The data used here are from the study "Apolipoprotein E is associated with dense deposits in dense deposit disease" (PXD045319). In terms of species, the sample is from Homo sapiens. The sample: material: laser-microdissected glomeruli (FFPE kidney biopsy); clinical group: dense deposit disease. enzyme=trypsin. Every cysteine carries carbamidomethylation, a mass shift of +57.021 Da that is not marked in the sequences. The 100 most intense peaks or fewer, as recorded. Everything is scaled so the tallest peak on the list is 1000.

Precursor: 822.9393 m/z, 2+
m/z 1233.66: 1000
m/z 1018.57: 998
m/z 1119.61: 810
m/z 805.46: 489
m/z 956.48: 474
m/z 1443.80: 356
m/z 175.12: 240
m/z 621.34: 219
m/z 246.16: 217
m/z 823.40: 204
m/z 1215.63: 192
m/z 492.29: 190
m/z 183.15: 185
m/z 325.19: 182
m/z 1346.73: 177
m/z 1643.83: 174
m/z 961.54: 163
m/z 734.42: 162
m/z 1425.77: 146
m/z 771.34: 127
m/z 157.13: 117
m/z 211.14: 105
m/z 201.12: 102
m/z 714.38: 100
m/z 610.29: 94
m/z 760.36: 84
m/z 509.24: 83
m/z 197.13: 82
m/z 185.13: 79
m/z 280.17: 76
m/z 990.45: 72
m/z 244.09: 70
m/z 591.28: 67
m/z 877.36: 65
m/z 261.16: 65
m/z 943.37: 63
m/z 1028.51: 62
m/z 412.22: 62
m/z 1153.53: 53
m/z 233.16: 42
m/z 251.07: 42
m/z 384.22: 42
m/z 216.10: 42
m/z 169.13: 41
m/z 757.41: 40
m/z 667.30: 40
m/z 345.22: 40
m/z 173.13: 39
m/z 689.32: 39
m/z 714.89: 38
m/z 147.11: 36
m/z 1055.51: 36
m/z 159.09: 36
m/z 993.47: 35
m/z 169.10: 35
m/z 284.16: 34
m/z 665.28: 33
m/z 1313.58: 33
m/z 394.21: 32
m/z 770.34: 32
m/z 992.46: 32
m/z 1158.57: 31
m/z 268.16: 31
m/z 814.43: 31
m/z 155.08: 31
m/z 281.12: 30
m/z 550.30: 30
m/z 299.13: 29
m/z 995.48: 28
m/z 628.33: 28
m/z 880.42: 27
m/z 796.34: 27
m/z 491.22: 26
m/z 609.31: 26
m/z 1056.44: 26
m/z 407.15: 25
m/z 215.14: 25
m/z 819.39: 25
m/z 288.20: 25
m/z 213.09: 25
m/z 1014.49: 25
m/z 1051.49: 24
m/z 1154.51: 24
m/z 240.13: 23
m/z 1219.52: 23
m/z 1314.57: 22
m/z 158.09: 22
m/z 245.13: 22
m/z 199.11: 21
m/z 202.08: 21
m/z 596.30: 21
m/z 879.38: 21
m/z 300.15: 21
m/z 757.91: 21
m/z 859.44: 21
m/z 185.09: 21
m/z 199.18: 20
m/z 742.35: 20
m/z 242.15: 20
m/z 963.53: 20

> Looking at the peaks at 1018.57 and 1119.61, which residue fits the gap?
Here the gap is 101.04, a match for threonine (T) with its residue mass of 101.05.

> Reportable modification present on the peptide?
Yes. To report: formylation on K9.

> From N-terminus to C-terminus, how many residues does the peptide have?
Peptide length = 16 residues.

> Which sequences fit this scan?
GGSPLNTGK[+27.9949]ALEFVAR
P(correct): 0.90

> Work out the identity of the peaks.
157.13: AL-CO internal, 158.09: y1-NH3, 175.12: y1, 183.15: PL-CO internal, 185.09: SP internal, 185.13: AL internal, 202.08: b3, 211.14: PL internal, 216.10: NT internal, 246.16: y2, 281.12: b4-H2O, 299.13: b4, 325.19: PLN internal, 345.22: y3, 384.22: a5, 394.21: b5-H2O, 412.22: b5, 492.29: y4, 509.24: b6-NH3, 609.31: b7-H2O, 621.34: y5, 667.30: b8-NH3, 734.42: y6, 757.41: y14-NH3++, 805.46: y7, 814.43: prec-NH3++, 961.54: y8, 1018.57: y9, 1119.61: y10, 1233.66: y11, 1346.73: y12, 1425.77: y13-H2O, 1443.80: y13

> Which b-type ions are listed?
b3, b4 and b5.

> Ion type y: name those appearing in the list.
y1, y2, y3, y4, y5, y6, y7, y8, y9, y10, y11, y12 and y13.